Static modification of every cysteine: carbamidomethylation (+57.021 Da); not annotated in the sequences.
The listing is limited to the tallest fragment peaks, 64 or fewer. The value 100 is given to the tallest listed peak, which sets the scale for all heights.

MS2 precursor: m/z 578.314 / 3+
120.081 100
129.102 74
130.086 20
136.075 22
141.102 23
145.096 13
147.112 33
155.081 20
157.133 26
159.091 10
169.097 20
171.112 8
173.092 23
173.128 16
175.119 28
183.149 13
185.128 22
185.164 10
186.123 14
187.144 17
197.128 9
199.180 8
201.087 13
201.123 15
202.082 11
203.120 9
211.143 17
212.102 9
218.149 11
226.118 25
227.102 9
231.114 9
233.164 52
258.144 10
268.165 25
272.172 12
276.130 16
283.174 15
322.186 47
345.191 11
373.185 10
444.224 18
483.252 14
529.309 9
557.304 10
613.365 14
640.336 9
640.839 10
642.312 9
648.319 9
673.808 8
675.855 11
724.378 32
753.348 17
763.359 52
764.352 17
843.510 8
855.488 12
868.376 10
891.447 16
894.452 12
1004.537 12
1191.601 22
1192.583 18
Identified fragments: 147.112 [y1 +K], 763.359 [y6], 891.447 [y7 +K], 1004.537 [y8 +L], 640.336 [y11++ +GFA], 675.855 [y12++ +A], 724.378 [y13++ +P], 173.092 [b2 +AT], 129.102 [y1-H2O], 130.086 [y1-NH3], 258.144 [y2-H2O], 155.081 [b2-H2O], 268.165 [b3-H2O], 145.096 [a2], 226.118 [int. PAG], 373.185 [int. PAGF], 444.224 [int. PAGFA], 557.304 [int. PAGFAL], 120.081 [imm F], 640.839 [y11++ iso1]
Candidate peptides:
- ATLPAGFALKPNEFEK (prob. 0.99)
Modified residues: none
Chemical formula: C81H125N19O23
Matched intensity: 43%
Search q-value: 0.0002
From protein: E1 ubiquitin-activating enzyme (PANT1444_LOCUS20518, A0A7S0I4P3)
Organism: Phaeocystis antarctica
Measured neutral mass: 1731.920 Da

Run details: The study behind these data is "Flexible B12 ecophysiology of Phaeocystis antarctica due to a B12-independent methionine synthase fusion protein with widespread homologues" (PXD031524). The sample analysed here came from Phaeocystis antarctica. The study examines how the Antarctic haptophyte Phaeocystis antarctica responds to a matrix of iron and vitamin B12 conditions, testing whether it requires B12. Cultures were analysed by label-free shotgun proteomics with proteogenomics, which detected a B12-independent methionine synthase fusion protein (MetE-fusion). The peptides result from digestion with trypsin. Acquisition was done on Q Exactive.